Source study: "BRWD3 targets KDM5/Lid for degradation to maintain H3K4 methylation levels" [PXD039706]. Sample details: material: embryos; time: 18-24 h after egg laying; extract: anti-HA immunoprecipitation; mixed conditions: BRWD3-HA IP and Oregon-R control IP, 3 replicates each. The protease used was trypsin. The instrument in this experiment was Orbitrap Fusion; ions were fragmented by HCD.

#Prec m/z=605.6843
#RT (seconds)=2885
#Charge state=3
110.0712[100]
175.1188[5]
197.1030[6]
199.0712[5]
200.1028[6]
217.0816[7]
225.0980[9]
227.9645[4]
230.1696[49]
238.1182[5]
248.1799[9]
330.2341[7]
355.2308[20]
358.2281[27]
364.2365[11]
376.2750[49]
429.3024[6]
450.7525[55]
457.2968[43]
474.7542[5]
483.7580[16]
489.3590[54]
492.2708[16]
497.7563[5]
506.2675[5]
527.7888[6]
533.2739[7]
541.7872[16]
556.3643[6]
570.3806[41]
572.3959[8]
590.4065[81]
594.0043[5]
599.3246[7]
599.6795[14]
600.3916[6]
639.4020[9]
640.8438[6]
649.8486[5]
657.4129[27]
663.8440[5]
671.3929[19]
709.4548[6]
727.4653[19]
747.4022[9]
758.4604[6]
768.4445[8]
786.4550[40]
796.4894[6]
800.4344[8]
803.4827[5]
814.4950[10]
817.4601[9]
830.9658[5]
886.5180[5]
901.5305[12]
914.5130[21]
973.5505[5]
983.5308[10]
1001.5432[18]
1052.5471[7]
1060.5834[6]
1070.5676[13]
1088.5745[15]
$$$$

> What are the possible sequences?
[TMT6plex]-QVLSEQSSHTLK[TMT6plex]
Confidence in the match: very strong, 99%

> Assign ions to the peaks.
imm(H) at 110.0712, internal-SH-CO at 197.1030, internal-SE-H2O at 199.0712, internal-SE at 217.0816, internal-SH at 225.0980, cleaved tag at 230.1696, a1 at 330.2341, y4-H2O++ at 355.2308, b1 at 358.2281, y4++ at 364.2365, y1 at 376.2750, a2 at 429.3024, b2 at 457.2968, y2 at 489.3590, b3 at 570.3806, y3-H2O at 572.3959, y3 at 590.4065, prec-H2O+++ at 599.6795, b4-H2O at 639.4020, b4 at 657.4129, b10++ at 663.8440, y4-H2O at 709.4548, y4 at 727.4653, a5 at 758.4604, b5-H2O at 768.4445, b5 at 786.4550, y5-H2O at 796.4894, y5 at 814.4950, a6 at 886.5180, y6 at 901.5305, b6 at 914.5130, a7 at 973.5505, b7-H2O at 983.5308, b7 at 1001.5432, a8 at 1060.5834, b8-H2O at 1070.5676, b8 at 1088.5745

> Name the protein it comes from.
Titin (sls, Q9I7U4), residues 4224 to 4235 (shared; other genes: 1).

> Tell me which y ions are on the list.
y1, y2, y3, y4, y5 and y6.